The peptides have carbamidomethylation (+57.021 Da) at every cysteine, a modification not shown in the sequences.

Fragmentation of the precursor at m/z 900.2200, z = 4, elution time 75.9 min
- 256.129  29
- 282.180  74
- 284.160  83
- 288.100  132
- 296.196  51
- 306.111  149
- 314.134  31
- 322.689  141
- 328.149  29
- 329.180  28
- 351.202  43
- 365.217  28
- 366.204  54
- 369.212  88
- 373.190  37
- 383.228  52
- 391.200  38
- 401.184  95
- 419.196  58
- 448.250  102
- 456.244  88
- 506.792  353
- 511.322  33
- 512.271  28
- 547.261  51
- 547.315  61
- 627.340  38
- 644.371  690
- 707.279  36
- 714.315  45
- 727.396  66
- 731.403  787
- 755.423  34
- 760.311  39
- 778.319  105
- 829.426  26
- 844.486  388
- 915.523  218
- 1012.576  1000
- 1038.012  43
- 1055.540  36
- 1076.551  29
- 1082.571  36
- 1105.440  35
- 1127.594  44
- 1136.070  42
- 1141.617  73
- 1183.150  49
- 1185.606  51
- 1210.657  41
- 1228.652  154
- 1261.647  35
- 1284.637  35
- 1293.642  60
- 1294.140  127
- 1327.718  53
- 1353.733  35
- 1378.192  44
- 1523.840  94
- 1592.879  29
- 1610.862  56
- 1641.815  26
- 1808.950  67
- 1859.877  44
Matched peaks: 448.250 y4, 547.315 y5, 644.371 y6, 322.689 y6²⁺, 731.403 y7, 366.204 y7²⁺, 844.486 y8, 915.523 y9, 1012.576 y10, 506.792 y10²⁺, 1141.617 y11, 1228.652 y12, 1327.718 y13, 1523.840 y15, 1610.862 y16, 1183.150 y23²⁺, 306.111 b3, 419.196 b4, 707.279 b6, 778.319 b7, 1859.877 b17, 1038.012 b19²⁺, 1136.070 b21²⁺, 1185.606 b22²⁺, 1293.642 b24²⁺, 627.340 y6-NH3, 1353.733 y26-NH3²⁺, 288.100 b3-H2O, 401.184 b4-H2O, 760.311 b7-H2O, 1284.637 b24-H2O²⁺, 391.200 a4, 282.180 PAI internal, 284.160 SPV internal, 296.196 PVV internal, 314.134 SEP internal, 328.149 PTE internal, 329.180 SLQ internal, 369.212 PAIS internal, 383.228 SPVV internal, 456.244 PTEK internal, 512.271 PVVSE internal, 1294.140 b24²⁺ 13C
Leading candidate: AM[+15.9949]SLQCAPTEKPLSDTIKSPVVSEPAISPVSSVR (99%)
Elemental formula: C154H261N41O53S2 | Calculated mass: 3596.8430 Da | Precursor mass error: +2.2 ppm | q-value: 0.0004 | Source protein: Neurofilament protein (NF220, Q25388) | Position in protein: 671-704

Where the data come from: The study's record names Homo sapiens and Doryteuthis pealeii. Protease used: trypsin. These are HCD spectra acquired on Orbitrap Exploris 480.